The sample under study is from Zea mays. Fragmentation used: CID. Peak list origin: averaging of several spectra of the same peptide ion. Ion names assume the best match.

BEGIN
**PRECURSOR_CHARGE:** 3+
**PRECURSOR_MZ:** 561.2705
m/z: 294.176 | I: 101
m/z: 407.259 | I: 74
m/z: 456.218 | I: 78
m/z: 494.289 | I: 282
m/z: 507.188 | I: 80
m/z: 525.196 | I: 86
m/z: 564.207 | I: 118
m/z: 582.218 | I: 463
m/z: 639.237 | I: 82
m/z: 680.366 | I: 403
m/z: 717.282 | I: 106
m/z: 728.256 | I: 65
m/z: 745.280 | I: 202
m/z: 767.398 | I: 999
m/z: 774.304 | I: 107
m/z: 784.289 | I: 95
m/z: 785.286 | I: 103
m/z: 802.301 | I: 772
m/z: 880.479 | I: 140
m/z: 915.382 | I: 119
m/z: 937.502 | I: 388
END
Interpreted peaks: 767.398 is y6+, 802.301 is b8+, 582.218 is b6+, 680.366 is y5+, 937.502 is y8+, 494.289 is y4+, 745.280 is b7+, 880.479 is y7+, 915.382 is b9+, 564.207 is b6-H2O+, 774.304 is a8+, 717.282 is a7+, 294.176 is y2+, 784.289 is b8-H2O+, 525.196 is b5+, 507.188 is b5-H2O+, 407.259 is y3+, 728.256 is b7-NH3+
Best hit: GHNSEGYGLSWSIFK (prob. 99%)
Modified residues: none; Chemical formula: C77H108N20O23; Order taken from the database: G1-E5, F14-K15